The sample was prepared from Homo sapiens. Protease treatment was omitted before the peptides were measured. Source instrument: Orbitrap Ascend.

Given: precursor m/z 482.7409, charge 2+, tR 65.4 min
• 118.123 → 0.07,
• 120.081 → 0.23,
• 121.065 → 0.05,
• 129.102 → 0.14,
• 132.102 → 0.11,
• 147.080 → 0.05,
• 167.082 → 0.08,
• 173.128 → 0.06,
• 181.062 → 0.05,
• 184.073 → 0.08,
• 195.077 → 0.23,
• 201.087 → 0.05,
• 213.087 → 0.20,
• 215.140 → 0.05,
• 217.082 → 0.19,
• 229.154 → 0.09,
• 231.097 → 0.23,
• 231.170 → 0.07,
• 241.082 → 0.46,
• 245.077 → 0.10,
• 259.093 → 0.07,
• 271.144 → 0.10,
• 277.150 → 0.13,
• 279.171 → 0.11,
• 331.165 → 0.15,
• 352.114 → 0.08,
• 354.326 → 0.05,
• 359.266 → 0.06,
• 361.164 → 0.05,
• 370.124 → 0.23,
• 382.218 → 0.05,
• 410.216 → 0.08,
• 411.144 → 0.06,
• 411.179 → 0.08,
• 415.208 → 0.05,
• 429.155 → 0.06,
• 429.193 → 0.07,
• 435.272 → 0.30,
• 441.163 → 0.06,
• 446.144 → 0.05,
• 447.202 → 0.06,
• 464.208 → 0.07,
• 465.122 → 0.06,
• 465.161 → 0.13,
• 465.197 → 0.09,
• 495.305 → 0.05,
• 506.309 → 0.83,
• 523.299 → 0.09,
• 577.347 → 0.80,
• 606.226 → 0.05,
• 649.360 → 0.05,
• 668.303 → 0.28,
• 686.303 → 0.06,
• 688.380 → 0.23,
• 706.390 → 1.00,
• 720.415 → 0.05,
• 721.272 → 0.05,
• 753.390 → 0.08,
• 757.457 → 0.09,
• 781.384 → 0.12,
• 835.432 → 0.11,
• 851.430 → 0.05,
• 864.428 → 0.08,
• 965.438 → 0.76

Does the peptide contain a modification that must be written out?
No modifications to list.

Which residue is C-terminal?
Phenylalanine, i.e. F.

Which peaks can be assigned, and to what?
279.171,y2
435.272,y3
506.309,y4
577.347,y5
706.390,y6
835.432,y7
259.093,b2
688.380,y6-H2O
241.082,b2-H2O
370.124,b3-H2O
441.163,b4-H2O
668.303,b6-H2O
781.384,b7-H2O
231.097,a2
201.087,int. EA
120.081,imm F

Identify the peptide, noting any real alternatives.
EEEAARLF
P(correct): 0.99
Not ruled out: none

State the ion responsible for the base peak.
m/z 706.390 corresponds to y6, i.e. the last 6 residues (EAARLF), charge 1+.